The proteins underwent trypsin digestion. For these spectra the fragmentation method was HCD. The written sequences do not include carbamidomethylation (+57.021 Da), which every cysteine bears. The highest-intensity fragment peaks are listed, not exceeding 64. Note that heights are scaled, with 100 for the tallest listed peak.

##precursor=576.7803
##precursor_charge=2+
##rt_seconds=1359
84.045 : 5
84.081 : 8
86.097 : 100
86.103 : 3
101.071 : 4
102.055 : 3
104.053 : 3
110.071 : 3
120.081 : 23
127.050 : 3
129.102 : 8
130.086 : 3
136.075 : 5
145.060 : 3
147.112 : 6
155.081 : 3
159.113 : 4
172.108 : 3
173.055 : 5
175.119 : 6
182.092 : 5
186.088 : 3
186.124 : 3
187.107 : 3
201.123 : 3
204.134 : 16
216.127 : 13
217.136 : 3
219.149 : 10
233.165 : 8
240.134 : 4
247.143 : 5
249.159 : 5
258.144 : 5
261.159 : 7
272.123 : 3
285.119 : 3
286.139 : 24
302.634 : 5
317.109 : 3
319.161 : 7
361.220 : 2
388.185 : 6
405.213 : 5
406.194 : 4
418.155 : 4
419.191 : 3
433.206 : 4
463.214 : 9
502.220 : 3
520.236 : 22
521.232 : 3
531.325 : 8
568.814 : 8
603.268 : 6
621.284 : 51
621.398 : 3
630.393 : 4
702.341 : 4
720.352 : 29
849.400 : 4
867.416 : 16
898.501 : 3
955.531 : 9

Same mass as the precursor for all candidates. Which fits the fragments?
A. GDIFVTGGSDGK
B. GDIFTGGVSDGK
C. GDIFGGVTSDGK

A, i.e. GDIFVTGGSDGK. How many b and y ions match? 12 for A, 9 for B and 9 for C.

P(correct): 99%
Ion assignments:
m/z 147.112: y1
m/z 204.134: y2
m/z 319.161: y3
m/z 406.194: y4
m/z 463.214: y5
m/z 520.236: y6
m/z 621.284: y7
m/z 720.352: y8
m/z 867.416: y9
m/z 173.055: b2
m/z 286.139: b3
m/z 433.206: b4
m/z 129.102: y1-H2O
m/z 130.086: y1-NH3
m/z 186.124: y2-H2O
m/z 187.107: y2-NH3
m/z 388.185: y4-H2O
m/z 502.220: y6-H2O
m/z 603.268: y7-H2O
m/z 302.634: y7-NH3++
m/z 702.341: y8-H2O
m/z 145.060: a2
m/z 258.144: a3
m/z 405.213: a4
m/z 201.123: internal VT
m/z 219.149: internal FV-CO
m/z 233.165: internal IF-CO
m/z 247.143: internal FV
m/z 261.159: internal IF
m/z 317.109: internal GGSD
m/z 84.081: imm. K-NH3
m/z 86.097: imm. L/I
m/z 120.081: imm. F